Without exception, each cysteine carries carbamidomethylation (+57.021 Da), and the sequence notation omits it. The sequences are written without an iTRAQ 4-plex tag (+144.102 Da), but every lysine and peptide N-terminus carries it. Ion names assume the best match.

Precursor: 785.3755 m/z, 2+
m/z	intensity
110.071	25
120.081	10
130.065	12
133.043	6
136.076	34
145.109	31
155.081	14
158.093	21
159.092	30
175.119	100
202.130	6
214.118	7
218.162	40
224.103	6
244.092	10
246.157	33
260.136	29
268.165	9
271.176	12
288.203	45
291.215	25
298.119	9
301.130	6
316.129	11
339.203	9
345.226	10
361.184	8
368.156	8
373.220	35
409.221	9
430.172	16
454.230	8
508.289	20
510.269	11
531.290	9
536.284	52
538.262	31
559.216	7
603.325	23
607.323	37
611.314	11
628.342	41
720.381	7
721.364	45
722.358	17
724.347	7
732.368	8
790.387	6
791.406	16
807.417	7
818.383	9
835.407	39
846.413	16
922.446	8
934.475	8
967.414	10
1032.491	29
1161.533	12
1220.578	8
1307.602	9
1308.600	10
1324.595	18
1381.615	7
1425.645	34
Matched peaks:
  136.08 immonium Y
  145.11 tag ion
  158.09 y1-17
  159.09 immonium W
  175.12 y1
  218.16 a1
  244.09 internal NE
  246.16 b1
  271.18 y2-17
  288.20 y2
  298.12 internal EW-18
  301.13 internal WN
  316.13 internal EW
  409.22 b2
  430.17 internal EWN
  510.27 a3
  538.26 b3
  559.22 internal EWNE
  603.33 y4
  724.35 b4
  732.37 y5
  846.41 y6
  1032.49 y7
  1161.53 y8
  1324.60 y9
Assignment: TYEWNEWELR 99%
Chemical formula: C70[13C]3H100N17[15N]O21; Mass error: -1.1 ppm; Explained intensity: 47%; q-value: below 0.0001; Protein match: Cilia- and flagella-associated protein 206 (Cfap206, Q6PE87); Protein positions: 531-540; Observed mass: 1568.736 Da

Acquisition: The sample derives from Mus musculus. Conditions of this sample: material: sperm; itraq mix: Cmtm4 knockout and wild type. The proteins were cleaved with trypsin. Acquisition instrument: Q Exactive.